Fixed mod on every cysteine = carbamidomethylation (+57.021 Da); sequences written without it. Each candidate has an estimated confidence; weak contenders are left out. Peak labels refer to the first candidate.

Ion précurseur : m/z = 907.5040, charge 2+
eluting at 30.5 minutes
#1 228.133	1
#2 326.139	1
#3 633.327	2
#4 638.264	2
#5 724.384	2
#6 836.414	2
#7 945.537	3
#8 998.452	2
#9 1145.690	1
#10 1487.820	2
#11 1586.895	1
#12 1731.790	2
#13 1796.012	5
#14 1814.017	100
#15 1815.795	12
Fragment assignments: [(945.537, "y_9"), (1487.820, "y_15"), (1586.895, "y_16 +V"), (228.133, "b_2 +IN"), (1814.017, "precursor")]
Possible identities: {"INVNGTAAKPVIMTASVK": "uncertain"}
Precursor neutral mass: 1812.993 Da

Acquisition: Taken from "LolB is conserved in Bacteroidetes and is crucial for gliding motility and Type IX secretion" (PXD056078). Species: Flavobacterium johnsoniae. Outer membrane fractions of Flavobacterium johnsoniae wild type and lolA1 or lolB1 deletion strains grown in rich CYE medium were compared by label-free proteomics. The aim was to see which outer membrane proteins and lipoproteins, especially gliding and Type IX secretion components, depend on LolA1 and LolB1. The proteins underwent trypsin digestion. Mass spectrometer used: timsTOF Pro.